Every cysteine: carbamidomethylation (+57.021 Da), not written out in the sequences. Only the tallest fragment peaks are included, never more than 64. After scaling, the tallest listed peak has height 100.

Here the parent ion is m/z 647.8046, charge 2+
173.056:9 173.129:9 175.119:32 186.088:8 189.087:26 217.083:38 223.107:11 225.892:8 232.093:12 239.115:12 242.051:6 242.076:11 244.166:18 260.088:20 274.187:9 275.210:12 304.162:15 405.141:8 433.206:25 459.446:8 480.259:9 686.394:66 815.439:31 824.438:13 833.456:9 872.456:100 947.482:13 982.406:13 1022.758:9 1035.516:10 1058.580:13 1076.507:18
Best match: DGSYGEGGGQIVR
Estimated probability: 99%
Close rivals: none
PTMs: none; Calculated mass: 1293.5949 Da; Precursor error: -0.2 ppm; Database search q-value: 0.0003; Source protein: RNA 3'-terminal phosphate cyclase (rtcA, O66884); Residues: 8-20
Explained peaks: y9 = 872.456, y7 = 686.394, y1 = 175.119, y8 = 815.439, b3 = 260.088, a3 = 232.093, b3-H2O = 242.076, y10 = 1035.516, b2 = 173.056, y2 = 274.187, internal GQ = 186.088, b4-H2O = 405.141

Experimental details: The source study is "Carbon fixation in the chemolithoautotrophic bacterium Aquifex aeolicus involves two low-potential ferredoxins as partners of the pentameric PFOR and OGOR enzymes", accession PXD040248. organism=Aquifex aeolicus. The sample: strain: VF5; material: cells; medium: SME mineral medium with thiosulfate under H2/CO2; time: late exponential phase; extract: total protein extract (5% SDS), S-Trap digestion. The protease used was trypsin. Spectra were recorded on Q Exactive using HCD fragmentation.